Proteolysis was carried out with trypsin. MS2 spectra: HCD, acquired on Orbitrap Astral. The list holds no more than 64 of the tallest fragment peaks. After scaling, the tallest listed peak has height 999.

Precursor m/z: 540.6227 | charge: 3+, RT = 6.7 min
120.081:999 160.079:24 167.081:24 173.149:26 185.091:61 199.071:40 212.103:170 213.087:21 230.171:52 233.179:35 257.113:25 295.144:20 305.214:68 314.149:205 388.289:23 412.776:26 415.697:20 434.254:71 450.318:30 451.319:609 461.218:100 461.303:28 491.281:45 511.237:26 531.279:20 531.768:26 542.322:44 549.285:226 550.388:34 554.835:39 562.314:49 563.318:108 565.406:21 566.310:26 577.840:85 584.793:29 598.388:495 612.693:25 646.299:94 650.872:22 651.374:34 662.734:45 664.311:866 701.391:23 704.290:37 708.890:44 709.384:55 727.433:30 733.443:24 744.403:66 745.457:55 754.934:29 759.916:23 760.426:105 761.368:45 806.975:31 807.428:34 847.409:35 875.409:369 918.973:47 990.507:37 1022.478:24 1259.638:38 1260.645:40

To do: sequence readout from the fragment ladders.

A neutral mass of 1618.846 Da follows from the precursor at m/z 540.6227 with charge 3+.

We read the y series from the C-terminus, starting from water plus a proton (19.018):
y1 451.319: +432.301 = K(+304.21)
y2 598.388: +147.069 = F
y3 745.457: +147.069 = F
The whole peptide (MH+) lies 874.40 above the last y ion, matching an unassigned stretch

With a proton (1.007) as the starting point, the b ladder from the N-terminus reads:
b1 434.254: +433.247 = E with the terminal +304.21
b2 549.285: +115.031 = D
b3 664.311: +115.026 = D
b4 761.368: +97.057 = P
b5 875.409: +114.041 = N
b6 1022.478: +147.069 = F
From the last b ion to the whole peptide (MH+ - H2O): 579.36 = perhaps F + K(+304.21) (order unknown)

For the matched peptide, [TMTpro]-EDDPNFFK[TMTpro], the calculated mass is 1618.849 Da.

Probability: 0.99
Assigned peaks:
ion	m/z
immonium F	120.081
internal DP-CO	185.091
internal PN	212.103
internal DP	213.087
internal FF	295.144
tag ion	305.214
b_1	434.254
y_1	451.319
b_2-H2O	531.279
b_2	549.285
y_2	598.388
b_3-H2O	646.299
b_3	664.311
y_3	745.457
b_4	761.368
a_5	847.409
b_5	875.409
b_6	1022.478